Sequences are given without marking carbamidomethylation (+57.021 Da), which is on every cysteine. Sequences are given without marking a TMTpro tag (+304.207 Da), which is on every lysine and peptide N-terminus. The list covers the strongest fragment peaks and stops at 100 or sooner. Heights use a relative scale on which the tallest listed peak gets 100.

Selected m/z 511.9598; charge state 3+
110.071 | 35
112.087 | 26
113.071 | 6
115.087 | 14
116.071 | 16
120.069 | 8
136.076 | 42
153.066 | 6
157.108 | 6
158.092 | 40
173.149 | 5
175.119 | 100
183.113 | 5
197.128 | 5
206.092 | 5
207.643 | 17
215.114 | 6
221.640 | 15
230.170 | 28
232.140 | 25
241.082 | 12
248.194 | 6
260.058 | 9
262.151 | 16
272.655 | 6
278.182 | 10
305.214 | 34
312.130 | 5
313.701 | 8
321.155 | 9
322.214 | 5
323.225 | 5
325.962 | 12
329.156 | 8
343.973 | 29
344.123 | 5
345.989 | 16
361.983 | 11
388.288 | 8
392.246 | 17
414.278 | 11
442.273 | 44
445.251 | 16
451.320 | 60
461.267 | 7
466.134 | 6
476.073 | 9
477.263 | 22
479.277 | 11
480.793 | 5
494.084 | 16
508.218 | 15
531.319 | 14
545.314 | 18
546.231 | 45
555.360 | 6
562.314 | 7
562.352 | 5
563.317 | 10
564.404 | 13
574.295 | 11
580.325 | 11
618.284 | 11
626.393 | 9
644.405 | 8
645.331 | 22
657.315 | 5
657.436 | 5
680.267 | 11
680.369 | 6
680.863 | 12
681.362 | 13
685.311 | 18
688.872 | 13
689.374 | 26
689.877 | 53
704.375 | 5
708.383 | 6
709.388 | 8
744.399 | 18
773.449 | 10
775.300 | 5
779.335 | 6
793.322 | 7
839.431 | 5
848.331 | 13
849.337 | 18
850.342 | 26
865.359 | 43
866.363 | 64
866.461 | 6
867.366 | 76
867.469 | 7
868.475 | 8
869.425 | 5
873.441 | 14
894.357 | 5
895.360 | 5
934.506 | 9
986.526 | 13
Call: SRLEVAEVNGR
Confidence in the match: high
Mods: only the fixed ones
Molecular formula: C58[13C]7H113N19[15N]2O21
Calculated mass: 1532.8595 Da
Mass error: -1.3 ppm
Matched intensity: 26%
Bonds covered: 9 of 10
From protein: Calcium-binding and coiled-coil domain-containing protein 1 (CALCOCO1, Q9P1Z2)
Species: Homo sapiens
Identified fragments:
112.087 → imm. R-NH3
157.108 → y(1)-H2O
158.092 → y(1)-NH3
175.119 → y(1)
215.114 → y(2)-NH3
232.140 → y(2)
305.214 → intact tag
322.214 → b(3)-H2O²⁺
329.156 → y(3)-NH3
392.246 → b(1)
445.251 → y(4)
480.793 → b(6)²⁺
531.319 → b(2)-NH3
545.314 → b(7)²⁺
574.295 → y(5)
644.405 → b(3)-NH3
645.331 → y(6)
744.399 → y(7)
773.449 → b(4)-NH3
873.441 → y(8)
986.526 → y(9)

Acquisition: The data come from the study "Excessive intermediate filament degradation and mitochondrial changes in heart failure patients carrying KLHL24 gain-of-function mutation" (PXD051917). The analysed material came from Homo sapiens. Digestion of the proteins employed trypsin. Fragmentation by HCD; spectra measured on Orbitrap Exploris 480.